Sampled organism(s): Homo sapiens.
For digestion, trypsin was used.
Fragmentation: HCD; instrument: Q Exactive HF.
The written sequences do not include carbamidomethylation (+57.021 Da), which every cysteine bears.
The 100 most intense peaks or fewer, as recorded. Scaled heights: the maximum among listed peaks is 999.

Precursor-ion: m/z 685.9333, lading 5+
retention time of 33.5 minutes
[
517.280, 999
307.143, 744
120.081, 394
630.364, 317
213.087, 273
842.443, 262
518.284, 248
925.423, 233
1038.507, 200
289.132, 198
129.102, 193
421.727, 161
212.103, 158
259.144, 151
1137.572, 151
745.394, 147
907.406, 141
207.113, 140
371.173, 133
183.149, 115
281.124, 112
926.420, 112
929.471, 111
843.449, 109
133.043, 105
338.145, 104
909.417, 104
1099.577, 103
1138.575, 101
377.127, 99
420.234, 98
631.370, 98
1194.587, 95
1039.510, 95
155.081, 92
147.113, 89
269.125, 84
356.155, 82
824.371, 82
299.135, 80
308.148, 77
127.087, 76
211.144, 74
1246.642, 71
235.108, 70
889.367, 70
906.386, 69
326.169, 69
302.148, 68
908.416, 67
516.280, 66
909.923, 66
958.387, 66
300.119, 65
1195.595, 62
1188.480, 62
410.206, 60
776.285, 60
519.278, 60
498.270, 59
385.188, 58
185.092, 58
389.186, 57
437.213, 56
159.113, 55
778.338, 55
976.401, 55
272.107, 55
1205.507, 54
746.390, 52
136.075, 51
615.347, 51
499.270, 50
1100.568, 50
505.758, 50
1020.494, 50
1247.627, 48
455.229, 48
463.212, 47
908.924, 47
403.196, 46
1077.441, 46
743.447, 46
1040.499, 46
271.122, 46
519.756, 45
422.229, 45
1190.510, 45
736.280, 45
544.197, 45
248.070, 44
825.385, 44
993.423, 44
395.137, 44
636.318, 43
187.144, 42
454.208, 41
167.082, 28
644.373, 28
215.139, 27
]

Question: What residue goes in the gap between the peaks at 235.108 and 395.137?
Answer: Peak-to-peak difference 160.029; matches cysteine (C) with carbamidomethylation, residue mass 160.031.

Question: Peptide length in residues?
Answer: Number of residues: 30.

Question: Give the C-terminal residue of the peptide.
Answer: It is lysine (K).

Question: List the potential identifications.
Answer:
1) FSCKPGFTIVGPNSVQCYHFGLSPDLPICK - high

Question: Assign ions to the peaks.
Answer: 147.113 y1, 307.143 y2, 420.234 y3, 517.280 y4, 259.144 y4^2+, 630.364 y5, 745.394 y6, 842.443 y7, 421.727 y7^2+, 929.471 y8, 1099.577 y10, 1246.642 y11, 235.108 b2, 395.137 b3, 824.371 b7, 925.423 b8, 463.212 b8^2+, 1038.507 b9, 519.756 b9^2+, 1137.572 b10, 1194.587 b11, 1040.499 b28^3+, 129.102 y1-H2O, 289.132 y2-H2O, 403.196 y3-NH3, 499.270 y4-H2O, 909.417 y15-NH3^2+, 377.127 b3-H2O, 907.406 b8-H2O, 454.208 b8-H2O^2+, 1020.494 b9-H2O, 207.113 a2, 127.087 internal-PG-CO, 155.081 internal-PG, 167.082 internal-SP-H2O, 183.149 internal-LP-CO, 185.092 internal-SP, 187.144 internal-TI-CO, 211.144 internal-LP, 212.103 internal-PN, 213.087 internal-PD, 215.139 internal-TI, 248.070 internal-SC, 269.125 internal-GPN, 281.124 internal-PNS-H2O, 299.135 internal-PNS, 300.119 internal-SPD, 302.148 internal-PGF, 326.169 internal-PDL, 356.155 internal-GPNS, 371.173 internal-PIC, 516.280 internal-PGFTI, 615.347 internal-PGFTIV, 120.081 immonium F, 133.043 immonium C(cam), 136.075 immonium Y, 308.148 y2 isotope, 422.229 y7^2+ isotope, 518.284 y4 isotope, 631.370 y5 isotope, 843.449 y7 isotope, 908.416 b8-H2O isotope, 909.923 y15-NH3^2+ isotope, 926.420 b8 isotope, 1039.510 b9 isotope, 1138.575 b10 isotope, 1195.595 b11 isotope